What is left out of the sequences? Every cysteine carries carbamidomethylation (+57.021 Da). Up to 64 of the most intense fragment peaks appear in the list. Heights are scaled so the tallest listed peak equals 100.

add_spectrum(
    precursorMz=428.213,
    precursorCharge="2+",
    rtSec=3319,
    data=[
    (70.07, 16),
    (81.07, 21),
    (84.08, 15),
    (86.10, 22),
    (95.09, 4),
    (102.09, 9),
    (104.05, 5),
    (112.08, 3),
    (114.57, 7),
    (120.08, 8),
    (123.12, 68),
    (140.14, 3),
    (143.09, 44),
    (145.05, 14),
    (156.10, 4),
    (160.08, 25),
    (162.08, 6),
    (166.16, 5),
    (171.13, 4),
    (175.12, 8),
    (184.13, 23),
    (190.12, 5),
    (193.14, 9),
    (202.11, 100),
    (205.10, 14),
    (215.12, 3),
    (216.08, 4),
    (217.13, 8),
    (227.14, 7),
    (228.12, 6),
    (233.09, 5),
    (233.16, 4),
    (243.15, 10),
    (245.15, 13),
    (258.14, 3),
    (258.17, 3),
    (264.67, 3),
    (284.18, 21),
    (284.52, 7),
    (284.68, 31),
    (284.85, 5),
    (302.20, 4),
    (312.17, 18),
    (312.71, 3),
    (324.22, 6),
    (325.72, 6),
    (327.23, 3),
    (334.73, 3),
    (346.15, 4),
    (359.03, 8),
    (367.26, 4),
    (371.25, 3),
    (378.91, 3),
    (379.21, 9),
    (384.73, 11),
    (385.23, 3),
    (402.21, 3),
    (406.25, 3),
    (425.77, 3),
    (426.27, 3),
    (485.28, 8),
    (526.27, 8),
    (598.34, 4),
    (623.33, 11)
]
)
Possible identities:
1) MTPFGFR	fairly confident
Share of listed intensity explained: 13%
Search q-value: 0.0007
Protein: Lactase/phlorizin hydrolase (Lct, F8VPT3)
Residues: 1728-1734
Neutral mass: 854.411 Da
Assignments: Imm-P = 70.07 | Imm-M = 104.05 | Imm-F = 120.08 | y1 = 175.12 | a2 = 205.10 | b2 = 233.09 | y5++ = 312.17 | y3 = 379.21 | y5 = 623.33

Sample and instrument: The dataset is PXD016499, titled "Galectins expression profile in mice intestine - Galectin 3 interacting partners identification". Source organism: Mus musculus. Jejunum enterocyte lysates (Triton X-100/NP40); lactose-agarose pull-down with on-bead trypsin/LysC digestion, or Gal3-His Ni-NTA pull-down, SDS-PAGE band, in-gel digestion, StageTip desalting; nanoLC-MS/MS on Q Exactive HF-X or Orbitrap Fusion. Conditions of this sample: strain: C57BL/6; material: jejunum enterocytes. The digesting enzyme was trypsin. Fragmentation: HCD.